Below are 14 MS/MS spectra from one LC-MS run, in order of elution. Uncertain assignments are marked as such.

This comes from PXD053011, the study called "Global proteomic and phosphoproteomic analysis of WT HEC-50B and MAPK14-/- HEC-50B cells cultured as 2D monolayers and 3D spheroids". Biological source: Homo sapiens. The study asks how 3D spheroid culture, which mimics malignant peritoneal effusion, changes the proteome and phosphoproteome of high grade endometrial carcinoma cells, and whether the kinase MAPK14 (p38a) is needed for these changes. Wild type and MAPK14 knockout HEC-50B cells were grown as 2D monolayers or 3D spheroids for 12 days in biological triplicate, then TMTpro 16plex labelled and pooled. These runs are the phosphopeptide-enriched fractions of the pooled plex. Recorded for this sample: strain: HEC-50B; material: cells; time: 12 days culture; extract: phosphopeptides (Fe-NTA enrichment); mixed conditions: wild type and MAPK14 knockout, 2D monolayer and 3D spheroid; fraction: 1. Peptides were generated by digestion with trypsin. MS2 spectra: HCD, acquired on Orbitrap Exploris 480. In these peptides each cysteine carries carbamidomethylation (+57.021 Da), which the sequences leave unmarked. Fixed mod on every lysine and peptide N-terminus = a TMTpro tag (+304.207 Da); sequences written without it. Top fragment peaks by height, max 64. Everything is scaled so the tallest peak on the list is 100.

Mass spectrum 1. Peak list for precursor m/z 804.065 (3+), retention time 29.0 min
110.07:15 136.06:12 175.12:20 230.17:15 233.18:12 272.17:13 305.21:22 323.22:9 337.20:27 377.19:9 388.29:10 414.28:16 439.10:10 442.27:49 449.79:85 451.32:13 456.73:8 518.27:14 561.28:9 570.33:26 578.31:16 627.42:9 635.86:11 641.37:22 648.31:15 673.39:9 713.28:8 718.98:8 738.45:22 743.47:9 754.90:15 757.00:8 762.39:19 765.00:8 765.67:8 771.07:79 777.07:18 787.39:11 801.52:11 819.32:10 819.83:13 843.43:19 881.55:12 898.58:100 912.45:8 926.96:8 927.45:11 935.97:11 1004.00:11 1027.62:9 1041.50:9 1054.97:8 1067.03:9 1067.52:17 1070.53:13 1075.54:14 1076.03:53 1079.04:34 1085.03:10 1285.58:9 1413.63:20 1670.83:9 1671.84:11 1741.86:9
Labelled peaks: 110.07: H immonium; 175.12: y1; 272.17: y2; 305.21: whole tag; 414.28: a1; 442.27: b1; 449.79: y5 2+; 456.73: b6-H3PO4 2+; 570.33: b2; 627.42: internal PPK; 635.86: y8 2+; 641.37: b3; 771.07: prec-H3PO4 3+; 801.52: y4; 843.43: b5; 881.55: y5-NH3; 898.58: y5; 912.45: b6-H3PO4; 1027.62: y6; 1413.63: b10-H3PO4; 1670.83: y12-H3PO4; 1671.84: y12-H3PO4 isotope; 1741.86: y13-H3PO4
Candidates:
#1 HQASDS(ph)ENEEPPKPR at M+1 (confident)
Molecular formula: C86[13C]14H160N25[15N]4O37P
Intensity explained: 51%

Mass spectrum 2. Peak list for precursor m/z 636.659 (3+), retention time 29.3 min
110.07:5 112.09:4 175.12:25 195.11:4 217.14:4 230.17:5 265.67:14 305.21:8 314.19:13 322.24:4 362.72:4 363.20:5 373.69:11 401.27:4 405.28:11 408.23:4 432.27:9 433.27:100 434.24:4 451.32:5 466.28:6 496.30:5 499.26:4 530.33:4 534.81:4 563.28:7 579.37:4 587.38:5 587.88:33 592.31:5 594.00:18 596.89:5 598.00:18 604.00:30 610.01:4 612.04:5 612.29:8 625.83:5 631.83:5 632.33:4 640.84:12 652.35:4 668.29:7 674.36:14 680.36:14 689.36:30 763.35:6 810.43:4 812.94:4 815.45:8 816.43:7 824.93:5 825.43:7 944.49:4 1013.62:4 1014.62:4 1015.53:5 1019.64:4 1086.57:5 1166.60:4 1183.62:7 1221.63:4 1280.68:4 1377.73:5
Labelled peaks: 112.09: R-NH3 immonium; 175.12: y1; 195.11: internal PP; 305.21: whole tag; 314.19: y2-NH3; 363.20: internal PPPA; 405.28: a1; 408.23: y7-H3PO4 2+; 433.27: b1; 434.24: internal PPPAA; 530.33: b2; 563.28: internal PPPAAE; 592.31: y11-H3PO4 2+; 604.00: prec-H3PO4 3+; 640.84: y12-H3PO4 2+; 689.36: y13-H3PO4 2+; 815.45: y7-H3PO4; 944.49: y8-H3PO4; 1015.53: y9-H3PO4; 1086.57: y10-H3PO4; 1183.62: y11-H3PO4; 1280.68: y12-H3PO4; 1377.73: y13-H3PO4
Candidates:
#1 QPPPAAESQSS(ph)LRR (tentative)
#2 QPPPAAESQS(ph)SLRR (doubtful)
#3 QPPPAAES(ph)QSSLRR (doubtful)
These differ only in where the modification sits.

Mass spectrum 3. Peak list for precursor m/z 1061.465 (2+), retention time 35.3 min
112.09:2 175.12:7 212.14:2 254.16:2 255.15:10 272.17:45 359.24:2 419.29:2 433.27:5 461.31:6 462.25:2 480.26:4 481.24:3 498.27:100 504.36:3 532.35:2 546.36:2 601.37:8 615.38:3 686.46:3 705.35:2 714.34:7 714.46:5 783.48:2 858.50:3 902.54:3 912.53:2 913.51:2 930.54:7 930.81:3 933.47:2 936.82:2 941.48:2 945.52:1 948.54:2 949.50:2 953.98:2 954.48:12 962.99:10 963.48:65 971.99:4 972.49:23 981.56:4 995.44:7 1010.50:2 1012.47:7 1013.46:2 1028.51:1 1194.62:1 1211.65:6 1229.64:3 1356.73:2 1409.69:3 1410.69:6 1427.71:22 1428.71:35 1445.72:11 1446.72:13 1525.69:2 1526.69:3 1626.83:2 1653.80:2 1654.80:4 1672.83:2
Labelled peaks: 112.09: R-NH3 immonium; 175.12: y1; 254.16: y2-H2O; 255.15: y2-NH3; 272.17: y2; 461.31: b1; 480.26: y4-H2O; 481.24: y4-NH3; 498.27: y4; 504.36: a2; 532.35: b2; 601.37: b3-H3PO4; 714.46: b4-H3PO4; 930.54: b6-H3PO4; 995.44: y9-H3PO4; 1010.50: b6-H2O; 1028.51: b6; 1229.64: b9-H3PO4; 1525.69: b11-H3PO4; 1526.69: b11-H3PO4 isotope
Candidates:
#1 RAS(ph)ISEPSDT(ph)DPEPR at M+1 (tentative)
#2 RAS(ph)ISEPS(ph)DTDPEPR at M+1 (tentative)
These differ only in where the modification sits.

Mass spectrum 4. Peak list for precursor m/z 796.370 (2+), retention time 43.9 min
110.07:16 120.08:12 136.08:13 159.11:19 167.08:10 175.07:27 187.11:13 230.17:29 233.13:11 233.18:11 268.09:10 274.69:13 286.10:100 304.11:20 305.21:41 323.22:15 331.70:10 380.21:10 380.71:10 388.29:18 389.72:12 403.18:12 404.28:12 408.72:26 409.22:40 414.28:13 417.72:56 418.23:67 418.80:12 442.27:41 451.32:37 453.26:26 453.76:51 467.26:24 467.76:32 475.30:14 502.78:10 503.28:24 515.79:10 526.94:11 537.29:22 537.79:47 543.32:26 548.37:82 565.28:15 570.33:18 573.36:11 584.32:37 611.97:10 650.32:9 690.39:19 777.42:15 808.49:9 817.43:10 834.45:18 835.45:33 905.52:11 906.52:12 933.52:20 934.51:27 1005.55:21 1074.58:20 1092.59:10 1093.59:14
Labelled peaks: 110.07: H immonium; 120.08: F immonium; 175.07: y2-H2O; 304.11: y3-H2O; 305.21: whole tag; 403.18: y4-H2O; 414.28: a1; 442.27: b1; 467.26: b6 2+; 502.78: b7 2+; 537.29: b8-H3PO4 2+; 543.32: b2; 690.39: b3; 777.42: b4; 834.45: b5; 905.52: a6; 906.52: a6 isotope; 933.52: b6
Candidates:
#1 HTFSGVAS(ph)VESS (tentative)
#2 HTFSGVASVES(ph)S (tentative)
#3 HTFSGVASVESS(ph) (doubtful)
These differ only in where the modification sits.

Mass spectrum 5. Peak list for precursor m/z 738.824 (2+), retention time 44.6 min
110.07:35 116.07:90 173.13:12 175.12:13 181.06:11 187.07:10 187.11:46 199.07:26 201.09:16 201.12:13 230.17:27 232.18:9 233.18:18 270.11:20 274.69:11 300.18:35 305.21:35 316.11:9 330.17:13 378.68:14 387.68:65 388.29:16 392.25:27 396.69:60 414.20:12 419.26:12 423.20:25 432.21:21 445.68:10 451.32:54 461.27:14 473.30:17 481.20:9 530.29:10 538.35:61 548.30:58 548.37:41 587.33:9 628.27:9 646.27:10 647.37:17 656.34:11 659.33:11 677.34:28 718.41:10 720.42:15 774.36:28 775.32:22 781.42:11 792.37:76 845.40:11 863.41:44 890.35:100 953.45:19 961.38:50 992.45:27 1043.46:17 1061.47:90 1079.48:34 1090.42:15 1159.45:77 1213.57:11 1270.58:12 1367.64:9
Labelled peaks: 116.07: y1; 173.13: internal SL-CO; 187.07: internal DA; 187.11: y2; 201.09: internal AE; 201.12: internal SL; 305.21: whole tag; 316.11: internal EDA; 392.25: b1; 461.27: b2-H3PO4; 548.30: b3-H3PO4; 628.27: b3-H2O; 646.27: b3; 677.34: b4-H3PO4; 775.32: b4; 792.37: b5-H3PO4; 863.41: b6-H3PO4; 890.35: b5; 961.38: b6; 992.45: b7-H3PO4; 1079.48: b8-H3PO4; 1090.42: b7; 1159.45: b8-H2O
Candidates:
#1 SS(ph)SEDAESLAP (fairly confident)
#2 SSS(ph)EDAESLAP (doubtful)
These differ only in where the modification sits.
Molecular formula: C51[13C]7H95N12[15N]2O28P
Intensity explained: 47%

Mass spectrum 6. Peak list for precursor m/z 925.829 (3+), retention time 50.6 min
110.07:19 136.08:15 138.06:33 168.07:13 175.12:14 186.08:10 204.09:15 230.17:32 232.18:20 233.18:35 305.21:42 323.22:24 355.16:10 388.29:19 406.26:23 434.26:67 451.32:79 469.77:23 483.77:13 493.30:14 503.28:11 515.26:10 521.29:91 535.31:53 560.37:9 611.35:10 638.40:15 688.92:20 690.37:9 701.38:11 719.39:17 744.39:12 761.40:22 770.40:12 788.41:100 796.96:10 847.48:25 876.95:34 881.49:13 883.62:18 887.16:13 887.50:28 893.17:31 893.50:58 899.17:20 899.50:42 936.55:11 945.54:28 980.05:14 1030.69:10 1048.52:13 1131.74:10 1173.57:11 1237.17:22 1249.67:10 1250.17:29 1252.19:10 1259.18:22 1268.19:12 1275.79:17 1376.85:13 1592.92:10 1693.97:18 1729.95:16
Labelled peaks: 305.21: whole tag; 406.26: a1; 434.26: b1; 451.32: y1; 493.30: a2; 503.28: b2-H2O; 521.29: b2; 638.40: y6 2+; 688.92: y7 2+; 701.38: b4-H2O; 719.39: b4; 788.41: b5-H3PO4; 796.96: y9 2+; 847.48: y10 2+; 883.62: y2; 893.17: prec-H3PO4 3+; 893.50: prec-H3PO4 3+ isotope; 936.55: y12-H2O 2+; 945.54: y12 2+; 980.05: y13-H3PO4 2+; 1030.69: y3; 1131.74: y4; 1275.79: y6; 1376.85: y7; 1592.92: y9; 1693.97: y10
Candidates:
#1 ESPTS(ph)PVTSETGSTFKK (confident)
Molecular formula: C100[13C]21H199N22[15N]6O42P
Intensity explained: 51%

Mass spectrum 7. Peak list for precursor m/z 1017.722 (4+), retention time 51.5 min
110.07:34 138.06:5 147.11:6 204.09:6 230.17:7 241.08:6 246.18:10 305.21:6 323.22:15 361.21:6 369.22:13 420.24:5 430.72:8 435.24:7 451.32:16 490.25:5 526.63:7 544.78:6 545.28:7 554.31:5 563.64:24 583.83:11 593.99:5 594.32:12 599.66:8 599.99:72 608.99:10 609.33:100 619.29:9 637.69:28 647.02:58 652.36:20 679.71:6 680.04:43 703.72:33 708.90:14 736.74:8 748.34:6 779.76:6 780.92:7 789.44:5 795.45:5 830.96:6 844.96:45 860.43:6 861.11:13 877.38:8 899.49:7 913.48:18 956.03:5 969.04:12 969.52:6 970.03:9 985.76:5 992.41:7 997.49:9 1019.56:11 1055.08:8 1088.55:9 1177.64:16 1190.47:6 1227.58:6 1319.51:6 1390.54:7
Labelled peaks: 110.07: H immonium; 305.21: whole tag; 420.24: b1; 451.32: y1; 795.45: y4; 860.43: b5-H3PO4; 1088.55: b7-H3PO4; 1177.64: y8
Candidates:
#1 DELT(ph)DLDQSNVTEETPEGEEHHPVADTENK at M+1 (tentative)

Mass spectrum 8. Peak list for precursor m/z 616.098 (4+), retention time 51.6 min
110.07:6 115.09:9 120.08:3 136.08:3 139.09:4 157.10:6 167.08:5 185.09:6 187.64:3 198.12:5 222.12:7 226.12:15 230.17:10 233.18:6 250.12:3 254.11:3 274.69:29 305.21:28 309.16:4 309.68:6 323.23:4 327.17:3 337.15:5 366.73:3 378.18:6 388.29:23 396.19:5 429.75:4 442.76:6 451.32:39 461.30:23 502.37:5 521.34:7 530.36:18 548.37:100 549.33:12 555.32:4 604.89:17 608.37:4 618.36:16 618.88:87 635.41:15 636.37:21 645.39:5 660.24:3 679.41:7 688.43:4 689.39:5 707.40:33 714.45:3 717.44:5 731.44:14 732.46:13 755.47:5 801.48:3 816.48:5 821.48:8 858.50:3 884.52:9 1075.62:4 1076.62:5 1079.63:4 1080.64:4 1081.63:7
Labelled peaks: 120.08: F immonium; 157.10: internal PS-CO; 167.08: internal PS-H2O; 185.09: internal PS; 198.12: internal PQ-CO; 226.12: internal PQ; 274.69: y2 2+; 305.21: whole tag; 309.16: internal PQT-H2O; 327.17: internal PQT; 366.73: y4 2+; 451.32: y1; 521.34: a2; 530.36: y2-H2O; 548.37: y2; 608.37: a3; 618.36: b3-H2O; 618.88: b6 2+; 635.41: y3; 636.37: b3; 679.41: a4; 688.43: internal SAPK; 689.39: b4-H2O; 707.40: b4; 714.45: y4-H2O; 731.44: b8 2+; 732.46: y4; 755.47: internal PKPQ; 801.48: y5-H3PO4; 816.48: b10-H3PO4 2+
Candidates:
#1 PFSAPKPQTS(ph)PSPK (fairly confident)
#2 PFSAPKPQT(ph)SPSPK (doubtful)
These differ only in where the modification sits.
Molecular formula: C91[13C]21H181N20[15N]6O32P
Intensity explained: 69%

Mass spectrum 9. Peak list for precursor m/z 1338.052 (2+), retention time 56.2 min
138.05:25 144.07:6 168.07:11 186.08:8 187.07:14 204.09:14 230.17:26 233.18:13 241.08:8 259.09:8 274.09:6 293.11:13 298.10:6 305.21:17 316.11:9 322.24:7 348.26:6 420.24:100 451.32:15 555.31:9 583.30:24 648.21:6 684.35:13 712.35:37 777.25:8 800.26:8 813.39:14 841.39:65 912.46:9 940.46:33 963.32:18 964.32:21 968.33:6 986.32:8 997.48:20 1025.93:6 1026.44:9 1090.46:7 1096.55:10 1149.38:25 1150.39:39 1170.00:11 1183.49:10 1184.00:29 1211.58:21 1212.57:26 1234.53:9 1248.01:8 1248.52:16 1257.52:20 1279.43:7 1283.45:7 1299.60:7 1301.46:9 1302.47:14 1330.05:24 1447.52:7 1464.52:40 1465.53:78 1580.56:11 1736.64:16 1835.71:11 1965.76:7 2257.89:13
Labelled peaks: 293.11: y2-H2O; 298.10: internal EGE-H2O; 305.21: whole tag; 316.11: internal EGE; 420.24: b1; 555.31: a2; 583.30: b2; 648.21: y5; 684.35: a3; 712.35: b3; 777.25: y6; 813.39: a4; 841.39: b4; 912.46: a5; 940.46: b5; 963.32: y8; 964.32: y8 isotope; 997.48: b6; 1096.55: b7; 1149.38: y10; 1211.58: b8; 1212.57: b8 isotope; 1464.52: y13
Candidates:
#1 DYEEVGVDSVEGEGEEEGEEY with a sodium ion in place of a proton (+21.982 Da); the site is not settled (fairly confident)

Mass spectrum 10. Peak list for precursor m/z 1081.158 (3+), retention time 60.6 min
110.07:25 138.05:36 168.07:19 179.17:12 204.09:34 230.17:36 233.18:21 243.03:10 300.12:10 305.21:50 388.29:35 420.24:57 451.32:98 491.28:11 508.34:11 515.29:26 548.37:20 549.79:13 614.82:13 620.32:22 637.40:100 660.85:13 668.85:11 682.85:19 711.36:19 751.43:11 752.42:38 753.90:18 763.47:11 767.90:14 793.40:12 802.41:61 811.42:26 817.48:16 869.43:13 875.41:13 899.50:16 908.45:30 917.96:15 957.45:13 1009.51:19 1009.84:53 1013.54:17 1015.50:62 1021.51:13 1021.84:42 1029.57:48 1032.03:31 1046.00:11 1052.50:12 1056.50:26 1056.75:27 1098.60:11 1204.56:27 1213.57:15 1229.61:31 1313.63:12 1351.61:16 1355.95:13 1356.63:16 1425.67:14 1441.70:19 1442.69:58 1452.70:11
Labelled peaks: 110.07: H immonium; 300.12: internal PDS; 305.21: whole tag; 420.24: b1; 451.32: y1; 515.29: b6 2+; 549.79: b7-H3PO4 2+; 637.40: y2; 682.85: b9-H3PO4 2+; 711.36: b10-H3PO4 2+; 752.42: y3; 767.90: b11-H3PO4 2+; 817.48: b4; 899.50: y4; 957.45: b14-H3PO4 2+; 1013.54: y5; 1029.57: b6; 1098.60: b7-H3PO4; 1229.61: y7; 1441.70: y9; 1442.69: y9 isotope
Candidates:
#1 DIQRPDS(ph)EHGLS(ph)PDSENFDWK at M+1 (confident)
Molecular formula: C122[13C]14H206N32[15N]4O51P2
Intensity explained: 43%

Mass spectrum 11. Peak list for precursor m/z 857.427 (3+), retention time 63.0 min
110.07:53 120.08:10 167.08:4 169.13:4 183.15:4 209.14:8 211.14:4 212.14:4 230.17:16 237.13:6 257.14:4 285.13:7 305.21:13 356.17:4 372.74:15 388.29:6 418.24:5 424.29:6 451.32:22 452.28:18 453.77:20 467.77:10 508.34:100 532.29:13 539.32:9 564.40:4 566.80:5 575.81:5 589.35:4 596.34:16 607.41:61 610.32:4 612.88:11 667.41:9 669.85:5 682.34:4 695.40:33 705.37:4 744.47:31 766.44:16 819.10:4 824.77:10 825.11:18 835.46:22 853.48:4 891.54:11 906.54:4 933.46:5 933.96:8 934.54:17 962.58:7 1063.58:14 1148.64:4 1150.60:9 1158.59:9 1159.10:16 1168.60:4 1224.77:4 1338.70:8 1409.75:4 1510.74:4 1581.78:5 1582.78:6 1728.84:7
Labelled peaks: 110.07: H immonium; 120.08: F immonium; 209.14: internal HV-CO; 237.13: internal HV; 257.14: internal FH-CO; 285.13: internal FH; 305.21: whole tag; 356.17: internal AFH; 372.74: y4 2+; 424.29: a1; 451.32: y1; 452.28: b1; 508.34: y2; 539.32: b2; 596.34: b3; 607.41: y3; 667.41: a4; 695.40: b4; 705.37: y11 2+; 744.47: y4; 766.44: b5; 824.77: prec-H3PO4 3+; 825.11: prec-H3PO4 3+ isotope; 835.46: b6-H3PO4; 891.54: y5; 934.54: b7-H3PO4; 962.58: y6; 1063.58: b8-H3PO4; 1148.64: y8; 1150.60: b9-H3PO4; 1510.74: b13-H3PO4; 1581.78: b14-H3PO4; 1582.78: b14-H3PO4 isotope; 1728.84: b15-H3PO4
Candidates:
#1 FSGVAS(ph)VESSSGEAFHVGK (confident)
Molecular formula: C98[13C]14H175N24[15N]4O38P
Intensity explained: 74%

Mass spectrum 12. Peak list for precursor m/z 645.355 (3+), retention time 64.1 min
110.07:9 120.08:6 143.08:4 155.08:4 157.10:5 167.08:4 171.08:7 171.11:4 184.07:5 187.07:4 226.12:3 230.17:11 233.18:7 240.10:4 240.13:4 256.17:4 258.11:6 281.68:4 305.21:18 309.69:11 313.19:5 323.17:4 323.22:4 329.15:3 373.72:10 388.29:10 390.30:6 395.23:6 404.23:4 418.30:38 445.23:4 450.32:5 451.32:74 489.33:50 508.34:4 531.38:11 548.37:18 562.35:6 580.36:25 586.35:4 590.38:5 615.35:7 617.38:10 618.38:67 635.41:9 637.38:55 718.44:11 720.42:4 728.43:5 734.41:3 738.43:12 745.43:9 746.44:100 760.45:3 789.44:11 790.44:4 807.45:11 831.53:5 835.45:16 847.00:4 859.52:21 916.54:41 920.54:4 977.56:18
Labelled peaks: 171.11: internal LG; 187.07: internal GE; 240.10: internal EQ-H2O; 258.11: internal EQ; 281.68: y2-H2O 2+; 305.21: whole tag; 329.15: internal AEQ; 390.30: a1; 404.23: y5-H3PO4 2+; 418.30: b1; 451.32: y1; 489.33: b2; 562.35: y2-H2O; 580.36: y2; 590.38: a3; 618.38: b3; 637.38: y3; 718.44: a4; 720.42: y4-H2O; 728.43: b4-H2O; 738.43: y4; 746.44: b4; 807.45: y5-H3PO4; 831.53: a5; 859.52: b5; 916.54: b6; 920.54: y6-H3PO4; 977.56: y7-H3PO4
Candidates:
#1 LAEQLGLS(ph)TGEK (confident)
Molecular formula: C69[13C]14H143N16[15N]4O29P
Intensity explained: 71%

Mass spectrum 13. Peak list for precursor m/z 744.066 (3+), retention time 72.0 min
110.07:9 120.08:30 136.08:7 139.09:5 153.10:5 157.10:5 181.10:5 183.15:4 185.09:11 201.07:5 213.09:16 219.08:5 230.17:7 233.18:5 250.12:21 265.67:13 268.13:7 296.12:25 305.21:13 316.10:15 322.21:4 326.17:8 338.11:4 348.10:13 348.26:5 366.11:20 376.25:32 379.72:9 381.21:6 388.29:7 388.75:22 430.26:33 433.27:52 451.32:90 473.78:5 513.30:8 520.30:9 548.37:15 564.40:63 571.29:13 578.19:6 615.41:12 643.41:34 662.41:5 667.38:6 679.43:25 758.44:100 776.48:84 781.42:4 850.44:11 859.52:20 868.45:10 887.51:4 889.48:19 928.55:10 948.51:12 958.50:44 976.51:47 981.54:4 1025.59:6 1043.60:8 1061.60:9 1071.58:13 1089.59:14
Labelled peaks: 157.10: internal PS-CO; 185.09: internal PS; 201.07: internal MS-H2O; 213.09: internal PD; 219.08: internal MS; 305.21: whole tag; 326.17: internal PLD; 348.10: internal PST(ph)-H2O; 348.26: a1; 366.11: internal PST(ph); 376.25: b1; 388.75: y4 2+; 430.26: y5-H3PO4 2+; 433.27: b2; 451.32: y1; 473.78: y6-H3PO4 2+; 564.40: y2; 571.29: y7 2+; 578.19: internal PST(ph)PD; 615.41: a4; 643.41: b4; 662.41: y3-NH3; 679.43: y3; 758.44: b5; 776.48: y4; 859.52: y5-H3PO4; 889.48: b6; 948.51: a7; 958.50: b7-H2O; 976.51: b7; 1043.60: y7-H3PO4; 1061.60: a8; 1071.58: b8-H2O; 1089.59: b8
Candidates:
#1 AGPLDMSLPST(ph)PDIK (fairly confident)
Molecular formula: C83[13C]14H163N18[15N]4O32PS
Intensity explained: 76%

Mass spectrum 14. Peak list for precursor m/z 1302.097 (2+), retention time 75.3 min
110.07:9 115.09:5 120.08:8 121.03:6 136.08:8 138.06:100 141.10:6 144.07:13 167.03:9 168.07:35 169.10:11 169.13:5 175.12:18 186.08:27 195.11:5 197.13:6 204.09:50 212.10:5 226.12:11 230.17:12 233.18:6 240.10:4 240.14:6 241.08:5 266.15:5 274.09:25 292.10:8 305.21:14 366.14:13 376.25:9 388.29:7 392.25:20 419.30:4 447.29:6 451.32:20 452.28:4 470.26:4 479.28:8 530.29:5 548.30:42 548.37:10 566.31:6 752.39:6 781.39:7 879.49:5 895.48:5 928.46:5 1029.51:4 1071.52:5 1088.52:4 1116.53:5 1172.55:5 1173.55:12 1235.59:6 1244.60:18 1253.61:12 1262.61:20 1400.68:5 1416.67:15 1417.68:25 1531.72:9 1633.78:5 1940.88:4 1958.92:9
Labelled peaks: 120.08: F immonium; 175.12: y1; 305.21: whole tag; 392.25: b1; 479.28: b2; 548.30: b3-H3PO4; 1088.52: b8-H3PO4; 1172.55: y10; 1173.55: y10 isotope; 1416.67: y12; 1417.68: y12 isotope
Candidates:
#1 SSS(ph)PNNTNPFGSTFCFGLQR at M+1 (tentative)
#2 SSSPNNT(ph)NPFGSTFCFGLQR at M+1 (tentative)
These differ only in where the modification sits.